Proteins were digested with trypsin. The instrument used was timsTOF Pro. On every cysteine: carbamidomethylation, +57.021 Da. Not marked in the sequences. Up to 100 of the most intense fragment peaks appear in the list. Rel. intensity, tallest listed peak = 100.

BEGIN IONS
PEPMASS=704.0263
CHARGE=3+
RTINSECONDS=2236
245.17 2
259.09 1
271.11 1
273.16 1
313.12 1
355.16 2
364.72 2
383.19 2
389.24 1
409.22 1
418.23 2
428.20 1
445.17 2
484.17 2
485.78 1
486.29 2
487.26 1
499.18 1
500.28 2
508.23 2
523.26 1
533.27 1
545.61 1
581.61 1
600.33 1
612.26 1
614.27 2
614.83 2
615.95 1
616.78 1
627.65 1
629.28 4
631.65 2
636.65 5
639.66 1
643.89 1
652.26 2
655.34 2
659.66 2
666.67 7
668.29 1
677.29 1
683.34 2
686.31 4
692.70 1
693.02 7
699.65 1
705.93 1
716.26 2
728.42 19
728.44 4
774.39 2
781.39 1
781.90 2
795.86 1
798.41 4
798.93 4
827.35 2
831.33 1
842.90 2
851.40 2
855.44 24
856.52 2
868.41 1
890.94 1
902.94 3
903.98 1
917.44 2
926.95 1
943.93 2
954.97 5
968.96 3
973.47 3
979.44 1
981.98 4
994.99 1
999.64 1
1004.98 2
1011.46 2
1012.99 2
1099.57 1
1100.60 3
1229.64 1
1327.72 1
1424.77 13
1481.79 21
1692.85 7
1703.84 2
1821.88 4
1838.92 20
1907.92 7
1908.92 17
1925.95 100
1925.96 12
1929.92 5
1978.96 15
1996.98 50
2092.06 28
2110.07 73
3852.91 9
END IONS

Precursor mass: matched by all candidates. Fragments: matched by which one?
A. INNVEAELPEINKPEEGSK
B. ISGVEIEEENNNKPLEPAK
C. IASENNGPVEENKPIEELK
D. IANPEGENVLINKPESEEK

The answer is IASENNGPVEENKPIEELK, option C. Matching b and y ions: 2 for A, 1 for B, 17 for C and 2 for D.

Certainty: confident, 99%
Marked peaks: y3 389.24, y6 728.42, y6++ 364.72, y7 856.52, y8++ 485.78, y10++ 614.83, y11 1327.72, y12 1424.77, y13 1481.79, y14++ 798.41, y15++ 855.44, y16 1838.92, y17 1925.95, y18 1996.98, b6 629.28, b7 686.31, b10 1011.46, y4-H2O 500.28, y15-NH3 1692.85, y16-NH3 1821.88, y17-H2O 1907.92, y17-NH3 1908.92, y17-NH3++ 954.97, y18-H2O 1978.96, b4-H2O 383.19, b6-NH3 612.26, b7-H2O 668.29, b16-H2O 1703.84, b17-NH3++ 917.44, b18-H2O++ 973.47, precursor 2110.07, int(EE) 259.09, int(SENN) 445.17